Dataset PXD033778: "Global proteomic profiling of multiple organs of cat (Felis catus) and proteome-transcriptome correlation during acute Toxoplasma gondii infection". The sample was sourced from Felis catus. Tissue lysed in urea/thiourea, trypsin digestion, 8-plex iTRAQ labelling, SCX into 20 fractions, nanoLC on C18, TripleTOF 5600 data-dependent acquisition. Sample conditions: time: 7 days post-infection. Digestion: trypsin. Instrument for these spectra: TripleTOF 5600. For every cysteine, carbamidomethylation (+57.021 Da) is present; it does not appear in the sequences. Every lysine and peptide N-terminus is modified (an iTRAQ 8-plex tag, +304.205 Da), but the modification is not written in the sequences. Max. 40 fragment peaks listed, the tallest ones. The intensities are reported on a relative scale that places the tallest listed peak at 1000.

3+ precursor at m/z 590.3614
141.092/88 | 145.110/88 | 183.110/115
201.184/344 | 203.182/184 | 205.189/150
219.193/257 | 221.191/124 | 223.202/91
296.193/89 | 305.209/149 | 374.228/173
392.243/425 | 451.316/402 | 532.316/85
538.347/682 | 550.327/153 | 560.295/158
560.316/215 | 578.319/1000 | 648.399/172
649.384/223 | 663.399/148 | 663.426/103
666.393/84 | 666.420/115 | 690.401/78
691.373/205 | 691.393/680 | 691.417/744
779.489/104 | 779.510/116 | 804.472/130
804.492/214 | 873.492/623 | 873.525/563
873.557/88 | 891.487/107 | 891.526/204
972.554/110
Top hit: SWLLSVIQSK
Confidence: 99%
Not ruled out: none in contention
PTMs: only the fixed ones
Calculated mass: 1768.0708 Da
Precursor error: -4.8 ppm
Intensity explained: 55%
Bonds covered: 9 of 9
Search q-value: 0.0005
Protein match: Nuclear RNA export factor 1 (NXF1, A0ABI8A8Q9)
Species: Felis catus
Observed mass: 1768.062 Da
Peak annotations: 451.32: y1; 538.35: y2; 666.42: y3; 779.49: y4; 392.24: b1; 578.32: b2; 691.42: b3; 804.49: b4; 891.53: b5; 648.40: y3-H2O; 649.38: y3-NH3; 560.32: b2-H2O; 873.53: b5-H2O; 550.33: a2; 305.21: tag ion